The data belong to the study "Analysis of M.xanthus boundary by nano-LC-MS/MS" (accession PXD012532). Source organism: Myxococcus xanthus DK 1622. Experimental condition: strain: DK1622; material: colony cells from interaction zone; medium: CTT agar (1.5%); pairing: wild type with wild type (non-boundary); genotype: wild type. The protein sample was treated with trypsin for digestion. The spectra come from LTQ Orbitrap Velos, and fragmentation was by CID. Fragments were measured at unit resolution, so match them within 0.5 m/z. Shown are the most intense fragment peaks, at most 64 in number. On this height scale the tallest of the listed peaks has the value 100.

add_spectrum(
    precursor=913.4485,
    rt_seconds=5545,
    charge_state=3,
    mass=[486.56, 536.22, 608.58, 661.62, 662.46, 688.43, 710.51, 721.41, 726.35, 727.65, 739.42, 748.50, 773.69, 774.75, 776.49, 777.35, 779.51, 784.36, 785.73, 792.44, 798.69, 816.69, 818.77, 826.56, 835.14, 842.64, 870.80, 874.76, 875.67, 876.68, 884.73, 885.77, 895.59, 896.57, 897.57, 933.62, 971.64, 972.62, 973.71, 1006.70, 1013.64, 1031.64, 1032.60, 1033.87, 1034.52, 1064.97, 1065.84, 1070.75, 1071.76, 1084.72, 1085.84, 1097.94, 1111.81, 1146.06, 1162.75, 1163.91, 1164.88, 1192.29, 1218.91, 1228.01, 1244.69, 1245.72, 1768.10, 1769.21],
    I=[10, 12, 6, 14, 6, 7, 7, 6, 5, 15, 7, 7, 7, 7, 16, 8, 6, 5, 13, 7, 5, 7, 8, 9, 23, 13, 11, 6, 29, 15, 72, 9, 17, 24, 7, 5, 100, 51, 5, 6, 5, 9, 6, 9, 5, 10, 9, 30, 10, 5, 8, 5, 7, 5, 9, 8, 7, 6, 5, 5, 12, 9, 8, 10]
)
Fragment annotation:
- y6, 727.65
- y7, 874.76
- y8, 971.64
- y8(2+), 486.56
- y9, 1070.75
- y9(2+), 536.22
- b11, 1244.69
- b15(2+), 785.73
- b16(2+), 835.14
- b17, 1768.10
- b19(2+), 1006.70
- y6-17, 710.51
- b7-18, 792.44
- b15-18(2+), 776.49
- b17-18(2+), 875.67
- b17(2+) or y24(3+), 884.73
- y8+i, 972.62
- y9+i, 1071.76
- b11+i, 1245.72
- b17+i, 1769.21
First choice: SIMDHPEATFDPGNGVVPFPNDLLR
Conf.: 0.90
Modified residues: none
Formula: C122H184N32O38S
Calculated monoisotopic mass: 2737.3170 Da
Precursor error: +2.4 ppm
Cleavages seen: 6 of 24
Organism: Myxococcus xanthus
Measured neutral mass: 2737.324 Da